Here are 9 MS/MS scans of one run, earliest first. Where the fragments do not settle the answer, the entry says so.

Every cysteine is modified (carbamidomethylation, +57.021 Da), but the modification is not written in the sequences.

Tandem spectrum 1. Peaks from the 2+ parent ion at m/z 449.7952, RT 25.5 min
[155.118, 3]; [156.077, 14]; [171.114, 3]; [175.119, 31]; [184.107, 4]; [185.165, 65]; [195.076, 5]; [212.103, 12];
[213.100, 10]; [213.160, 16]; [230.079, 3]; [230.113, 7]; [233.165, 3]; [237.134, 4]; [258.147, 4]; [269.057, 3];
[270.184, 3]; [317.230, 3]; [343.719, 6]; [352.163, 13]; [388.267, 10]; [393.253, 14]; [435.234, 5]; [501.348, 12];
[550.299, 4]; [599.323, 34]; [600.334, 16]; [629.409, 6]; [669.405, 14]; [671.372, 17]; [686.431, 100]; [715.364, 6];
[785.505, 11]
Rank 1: LVGQIAK[Methyl]R [high]
PTMs: methylation on K7
Monoisotopic mass: 897.5760 Da
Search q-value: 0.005
Assignments: 175.119 [y(1)] | 317.230 [y(2)] | 388.267 [y(3)] | 501.348 [y(4)] | 629.409 [y(5)] | 686.431 [y(6)] | 343.719 [y(6)++] | 785.505 [y(7)] | 393.253 [y(7)++] | 213.160 [b(2)] | 270.184 [b(3)] | 669.405 [y(6)-NH3] | 185.165 [a(2)]

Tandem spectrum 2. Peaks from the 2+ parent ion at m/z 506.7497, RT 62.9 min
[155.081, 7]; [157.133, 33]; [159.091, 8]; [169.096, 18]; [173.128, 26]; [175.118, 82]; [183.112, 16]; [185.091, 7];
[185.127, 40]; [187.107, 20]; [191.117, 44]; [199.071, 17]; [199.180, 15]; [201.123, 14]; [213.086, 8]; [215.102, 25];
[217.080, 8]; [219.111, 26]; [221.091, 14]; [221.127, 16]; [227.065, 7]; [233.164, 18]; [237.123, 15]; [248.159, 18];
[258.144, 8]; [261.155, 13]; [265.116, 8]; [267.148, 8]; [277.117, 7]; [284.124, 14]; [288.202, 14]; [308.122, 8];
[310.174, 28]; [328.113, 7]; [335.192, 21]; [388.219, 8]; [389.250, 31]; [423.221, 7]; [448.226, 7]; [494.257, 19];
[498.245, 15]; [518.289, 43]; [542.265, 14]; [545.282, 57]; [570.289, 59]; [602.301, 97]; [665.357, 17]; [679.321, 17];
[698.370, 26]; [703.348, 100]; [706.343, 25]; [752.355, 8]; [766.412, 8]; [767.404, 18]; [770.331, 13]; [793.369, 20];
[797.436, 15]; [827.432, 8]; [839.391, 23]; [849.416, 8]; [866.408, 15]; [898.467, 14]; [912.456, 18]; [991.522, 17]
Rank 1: FASPDAFEK as its M+1 isotope [low]
Assignments: 423.221 [y(3)] | 494.257 [y(4)] | 706.343 [y(6)] | 793.369 [y(7)] | 219.111 [b(2)] | 258.144 [y(2)-H2O] | 191.117 [a(2)]

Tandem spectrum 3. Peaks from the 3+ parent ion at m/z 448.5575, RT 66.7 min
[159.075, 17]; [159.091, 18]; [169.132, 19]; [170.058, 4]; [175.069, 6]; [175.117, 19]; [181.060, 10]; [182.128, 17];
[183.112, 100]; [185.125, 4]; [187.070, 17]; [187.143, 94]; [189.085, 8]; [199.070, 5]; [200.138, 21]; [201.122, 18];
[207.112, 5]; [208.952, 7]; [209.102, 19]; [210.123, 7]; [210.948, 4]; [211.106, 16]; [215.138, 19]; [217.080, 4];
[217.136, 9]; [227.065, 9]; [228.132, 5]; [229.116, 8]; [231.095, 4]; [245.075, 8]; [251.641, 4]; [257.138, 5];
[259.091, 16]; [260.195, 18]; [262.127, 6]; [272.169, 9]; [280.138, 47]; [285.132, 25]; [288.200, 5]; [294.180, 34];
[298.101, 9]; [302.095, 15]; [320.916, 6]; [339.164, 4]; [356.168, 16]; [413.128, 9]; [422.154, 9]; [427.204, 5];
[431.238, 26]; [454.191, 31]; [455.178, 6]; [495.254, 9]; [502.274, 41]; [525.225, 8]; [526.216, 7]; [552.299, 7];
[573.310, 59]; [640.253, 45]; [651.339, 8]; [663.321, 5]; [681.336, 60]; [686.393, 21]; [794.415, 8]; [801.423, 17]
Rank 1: QVEDADLAAHFK [very high]
PTMs: none
Monoisotopic mass: 1342.6517 Da
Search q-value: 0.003
Assignments: 294.180 [y(2)] | 431.238 [y(3)] | 502.274 [y(4)] | 251.641 [y(4)++] | 573.310 [y(5)] | 686.393 [y(6)] | 801.423 [y(7)] | 228.132 [b(2)] | 210.123 [b(2)-H2O] | 211.106 [b(2)-NH3] | 339.164 [b(3)-H2O] | 454.191 [b(4)-H2O] | 455.178 [b(4)-NH3] | 525.225 [b(5)-H2O] | 526.216 [b(5)-NH3] | 640.253 [b(6)-H2O] | 200.138 [a(2)] | 280.138 [internal-AAH] | 302.095 [internal-DAD] | 356.168 [internal-AHF] | 427.204 [internal-AAHF]

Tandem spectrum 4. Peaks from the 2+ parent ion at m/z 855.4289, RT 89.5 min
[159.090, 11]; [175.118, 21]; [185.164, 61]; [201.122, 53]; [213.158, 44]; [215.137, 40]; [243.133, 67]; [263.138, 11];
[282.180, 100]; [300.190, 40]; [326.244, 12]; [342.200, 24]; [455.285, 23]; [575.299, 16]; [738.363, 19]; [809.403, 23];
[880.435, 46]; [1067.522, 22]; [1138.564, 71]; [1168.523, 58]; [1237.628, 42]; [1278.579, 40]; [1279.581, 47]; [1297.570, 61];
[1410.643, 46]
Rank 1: LSVIECQAAYEEAVK [very high]
PTMs: only the fixed ones
Monoisotopic mass: 1708.8342 Da
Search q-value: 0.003
Assignments: 575.299 [y(5)] | 738.363 [y(6)] | 809.403 [y(7)] | 880.435 [y(8)] | 1168.523 [y(10)] | 1297.570 [y(11)] | 1410.643 [y(12)] | 201.122 [b(2)] | 300.190 [b(3)] | 282.180 [b(3)-H2O] | 185.164 [internal-VI-CO] | 213.158 [internal-VI] | 215.137 [internal-IE-CO] | 243.133 [internal-IE] | 342.200 [internal-VIE]

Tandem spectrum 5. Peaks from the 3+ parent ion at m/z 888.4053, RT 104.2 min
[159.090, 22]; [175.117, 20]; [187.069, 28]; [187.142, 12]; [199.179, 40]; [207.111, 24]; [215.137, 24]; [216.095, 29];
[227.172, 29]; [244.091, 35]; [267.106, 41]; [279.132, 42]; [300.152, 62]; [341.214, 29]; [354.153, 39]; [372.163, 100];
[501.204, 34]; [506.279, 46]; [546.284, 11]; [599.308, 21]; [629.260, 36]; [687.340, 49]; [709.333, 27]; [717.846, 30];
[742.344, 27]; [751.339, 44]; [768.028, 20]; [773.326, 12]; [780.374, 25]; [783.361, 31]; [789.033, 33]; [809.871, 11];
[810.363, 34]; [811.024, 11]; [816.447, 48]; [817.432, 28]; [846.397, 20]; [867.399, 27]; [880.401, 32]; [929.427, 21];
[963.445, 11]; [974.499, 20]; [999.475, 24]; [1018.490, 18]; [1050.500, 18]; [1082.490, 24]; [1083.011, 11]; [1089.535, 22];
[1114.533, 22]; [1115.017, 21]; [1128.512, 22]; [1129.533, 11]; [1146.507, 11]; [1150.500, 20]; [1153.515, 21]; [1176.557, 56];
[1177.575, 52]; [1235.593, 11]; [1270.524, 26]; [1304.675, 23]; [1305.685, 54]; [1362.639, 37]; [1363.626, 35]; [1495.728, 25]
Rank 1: AYHEQLSVAEITNSAFEPSSMMAK plus a sodium ion in place of a proton (+21.982 Da), site not determined [low]
Assignments: 751.339 [y(7)] | 1146.507 [y(21)++] | 372.163 [b(3)] | 501.204 [b(4)] | 629.260 [b(5)] | 742.344 [b(6)] | 999.475 [b(9)] | 1150.500 [b(10)] | 783.361 [b(14)++] | 354.153 [b(3)-H2O] | 809.871 [b(15)-H2O++] | 810.363 [b(15)-NH3++] | 207.111 [a(2)]

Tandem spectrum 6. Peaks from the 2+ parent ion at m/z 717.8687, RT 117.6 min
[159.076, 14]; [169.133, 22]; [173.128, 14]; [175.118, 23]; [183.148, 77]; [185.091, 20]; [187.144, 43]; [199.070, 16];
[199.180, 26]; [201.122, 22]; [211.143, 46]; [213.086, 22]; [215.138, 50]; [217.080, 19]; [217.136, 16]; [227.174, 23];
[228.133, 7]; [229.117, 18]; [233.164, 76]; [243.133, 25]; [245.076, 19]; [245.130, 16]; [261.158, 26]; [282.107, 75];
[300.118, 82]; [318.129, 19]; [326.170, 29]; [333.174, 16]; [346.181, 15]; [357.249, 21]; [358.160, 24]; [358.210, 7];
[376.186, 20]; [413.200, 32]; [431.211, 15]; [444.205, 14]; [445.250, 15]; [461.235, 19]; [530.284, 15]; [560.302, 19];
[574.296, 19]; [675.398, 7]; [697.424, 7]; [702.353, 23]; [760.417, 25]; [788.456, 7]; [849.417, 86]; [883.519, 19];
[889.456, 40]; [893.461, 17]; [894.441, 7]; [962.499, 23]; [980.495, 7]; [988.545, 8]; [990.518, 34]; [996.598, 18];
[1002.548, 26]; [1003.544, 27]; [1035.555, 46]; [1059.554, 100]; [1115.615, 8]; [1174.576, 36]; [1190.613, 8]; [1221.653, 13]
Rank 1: no confident match

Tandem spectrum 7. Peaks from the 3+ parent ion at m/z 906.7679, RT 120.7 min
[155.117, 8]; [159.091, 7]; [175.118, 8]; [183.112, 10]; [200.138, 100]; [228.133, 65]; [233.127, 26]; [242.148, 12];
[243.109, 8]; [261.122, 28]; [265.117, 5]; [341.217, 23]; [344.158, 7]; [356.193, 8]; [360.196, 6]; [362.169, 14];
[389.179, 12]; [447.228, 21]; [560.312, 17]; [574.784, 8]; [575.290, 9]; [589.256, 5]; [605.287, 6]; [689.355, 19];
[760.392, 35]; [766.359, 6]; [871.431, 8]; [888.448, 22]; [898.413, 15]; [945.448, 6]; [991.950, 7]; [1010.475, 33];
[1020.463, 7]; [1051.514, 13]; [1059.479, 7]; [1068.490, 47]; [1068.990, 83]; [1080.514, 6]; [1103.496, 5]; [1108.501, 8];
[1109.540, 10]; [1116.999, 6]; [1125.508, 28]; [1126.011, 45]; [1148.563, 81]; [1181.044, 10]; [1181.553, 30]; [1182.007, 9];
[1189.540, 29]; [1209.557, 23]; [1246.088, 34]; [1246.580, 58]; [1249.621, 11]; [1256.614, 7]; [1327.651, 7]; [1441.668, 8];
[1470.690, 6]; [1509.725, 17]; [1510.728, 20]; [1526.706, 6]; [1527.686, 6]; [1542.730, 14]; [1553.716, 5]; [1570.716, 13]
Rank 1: none found

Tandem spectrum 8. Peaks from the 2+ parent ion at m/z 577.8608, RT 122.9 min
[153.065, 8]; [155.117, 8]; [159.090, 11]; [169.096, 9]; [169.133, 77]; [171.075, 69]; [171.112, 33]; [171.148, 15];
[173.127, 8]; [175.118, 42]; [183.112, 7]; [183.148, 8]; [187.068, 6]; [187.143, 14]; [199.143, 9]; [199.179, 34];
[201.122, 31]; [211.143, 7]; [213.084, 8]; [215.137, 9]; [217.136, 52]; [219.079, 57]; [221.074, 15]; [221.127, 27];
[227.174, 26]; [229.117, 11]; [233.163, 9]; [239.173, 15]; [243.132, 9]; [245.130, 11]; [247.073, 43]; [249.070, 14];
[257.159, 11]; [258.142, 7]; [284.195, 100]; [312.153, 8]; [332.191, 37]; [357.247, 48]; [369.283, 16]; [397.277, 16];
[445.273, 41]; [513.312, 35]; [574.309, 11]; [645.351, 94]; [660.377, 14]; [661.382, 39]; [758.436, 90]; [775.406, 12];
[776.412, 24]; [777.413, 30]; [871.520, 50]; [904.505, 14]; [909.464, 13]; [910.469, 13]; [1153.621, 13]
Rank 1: no peptide assigned

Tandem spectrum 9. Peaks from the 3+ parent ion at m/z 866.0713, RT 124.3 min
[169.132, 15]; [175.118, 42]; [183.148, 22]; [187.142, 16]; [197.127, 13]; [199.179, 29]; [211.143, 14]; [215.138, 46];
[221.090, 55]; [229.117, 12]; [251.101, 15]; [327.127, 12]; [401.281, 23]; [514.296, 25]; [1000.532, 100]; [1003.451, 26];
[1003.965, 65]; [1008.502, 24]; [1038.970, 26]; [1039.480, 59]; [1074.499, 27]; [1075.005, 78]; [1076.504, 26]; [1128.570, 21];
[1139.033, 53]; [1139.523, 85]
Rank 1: YGVEAASTANTALAMDQYSNDLLR with a sodium ion in place of a proton (+21.982 Da) (unlocalised) [low]
Assignments: 175.118 [y(1)] | 401.281 [y(3)] | 1008.502 [y(8)] | 1003.451 [y(18)++] | 1038.970 [y(19)++] | 1074.499 [y(20)++] | 1139.033 [y(21)++] | 221.090 [b(2)] | 1039.480 [y(19)++ M+1]

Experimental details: Digestion was done with trypsin. The peptides were measured on Q Exactive.